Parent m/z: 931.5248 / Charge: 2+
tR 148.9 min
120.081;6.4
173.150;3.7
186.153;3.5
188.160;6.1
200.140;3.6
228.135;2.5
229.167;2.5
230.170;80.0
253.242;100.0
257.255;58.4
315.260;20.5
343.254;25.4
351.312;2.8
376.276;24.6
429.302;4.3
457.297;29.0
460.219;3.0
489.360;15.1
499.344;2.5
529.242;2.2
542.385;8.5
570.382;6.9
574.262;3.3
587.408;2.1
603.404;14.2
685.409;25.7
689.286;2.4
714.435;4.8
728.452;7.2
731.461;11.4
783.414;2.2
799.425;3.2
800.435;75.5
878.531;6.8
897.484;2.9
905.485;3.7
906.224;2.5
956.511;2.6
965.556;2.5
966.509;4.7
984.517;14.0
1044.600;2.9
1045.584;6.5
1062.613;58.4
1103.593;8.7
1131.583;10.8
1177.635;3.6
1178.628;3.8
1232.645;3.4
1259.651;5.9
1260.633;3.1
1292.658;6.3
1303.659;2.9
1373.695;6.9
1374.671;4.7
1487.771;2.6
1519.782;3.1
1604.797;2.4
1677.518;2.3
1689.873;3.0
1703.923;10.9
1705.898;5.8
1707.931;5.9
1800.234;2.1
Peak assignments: y1 = 376.276; y2 = 489.360; y3 = 603.404; y4 = 731.461; y5 = 878.531; y6 = 965.556; y7 = 1062.613; y8 = 1177.635; y9 = 1292.658; y11 = 1519.782; b1 = 343.254; b2 = 457.297; b3 = 570.382; b4 = 685.409; b5 = 800.435; b6 = 897.484; b7 = 984.517; b8 = 1131.583; b9 = 1259.651; b10 = 1373.695; y4-NH3 = 714.435; y7-H2O = 1044.600; y7-NH3 = 1045.584; b5-NH3 = 783.414; b7-H2O = 966.509; a1 = 315.260; a2 = 429.302; a3 = 542.385; a8 = 1103.593; internal NI-CO = 200.140; internal NI = 228.135; internal PSFQ = 460.219; internal PSFQN = 574.262; imm F = 120.081; tag ion = 230.170
Sequence: [TMT6plex]-INIDDPSFQNIK[TMT6plex]
Est. probability: 0.99
PTMs: a TMT 6/10/11-plex tag on the N-terminus and a TMT 6/10/11-plex tag on K12
Molecular formula: C78[13C]8H138N18[15N]2O25
Calculated monoisotopic mass: 1861.0351 Da
Mass error: -0.0 ppm
Intensity explained: 66%
Measured neutral mass: 1861.035 Da
Stretches of unproven order: none

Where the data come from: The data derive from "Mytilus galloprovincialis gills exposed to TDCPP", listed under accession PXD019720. This sample is of Mytilus galloprovincialis origin. Experimental condition: run type: fraction series; material: gills; mixed conditions: control, solvent control (acetone) and TDCPP 10 µg/L at 7 and 28 days; extract: high pH reversed-phase peptide fraction; fraction: fraction 5. Proteins were proteolysed with trypsin. Measurements were performed with LTQ Orbitrap Elite as the instrument.